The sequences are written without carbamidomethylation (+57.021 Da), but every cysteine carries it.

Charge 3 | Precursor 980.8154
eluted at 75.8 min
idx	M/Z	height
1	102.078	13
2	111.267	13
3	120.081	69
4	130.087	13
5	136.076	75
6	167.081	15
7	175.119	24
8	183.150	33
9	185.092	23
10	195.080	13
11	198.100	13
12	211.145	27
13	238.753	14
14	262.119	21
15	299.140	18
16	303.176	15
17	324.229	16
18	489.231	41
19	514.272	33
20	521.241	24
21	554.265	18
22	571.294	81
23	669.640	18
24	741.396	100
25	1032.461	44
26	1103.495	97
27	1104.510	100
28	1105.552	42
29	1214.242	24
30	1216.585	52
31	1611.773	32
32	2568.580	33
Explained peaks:
175.12,y1
514.27,y4
571.29,y5
741.40,y7
1032.46,y9
1103.50,y10
1216.59,y11
1611.77,b14
554.27,y5-NH3
299.14,a2
167.08,SP-H2O internal
183.15,IP-CO internal
185.09,SP internal
211.15,IP internal
324.23,PLI internal
489.23,PYLD internal
136.08,Y immonium
Rank 1: YYESPYLDVSIPSPLIACMGLGPQNR - 90%
Molecular formula: C132H202N32O40S2 | Precursor mass error: +1.6 ppm | Matched intensity: 63% | Cleavages seen: 8 of 25 | From protein: Lipoprotein (TPE_0957, S5ZZ34) | Measured neutral mass: 2939.424 Da | Residues the ladder does not order: Y1-P14, C18-M19, G20-L21, P23-N25

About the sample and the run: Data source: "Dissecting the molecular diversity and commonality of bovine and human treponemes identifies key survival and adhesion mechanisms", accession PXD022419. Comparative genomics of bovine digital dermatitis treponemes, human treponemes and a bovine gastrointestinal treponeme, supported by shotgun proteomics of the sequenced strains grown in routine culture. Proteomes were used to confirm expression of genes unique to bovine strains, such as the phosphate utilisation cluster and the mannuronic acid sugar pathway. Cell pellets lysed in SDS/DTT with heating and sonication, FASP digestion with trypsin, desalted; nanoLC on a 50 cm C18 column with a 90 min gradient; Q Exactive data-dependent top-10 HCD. The sample: organism: Treponema pedis; material: cell pellet. The digesting enzyme was trypsin. These spectra were measured on Q Exactive.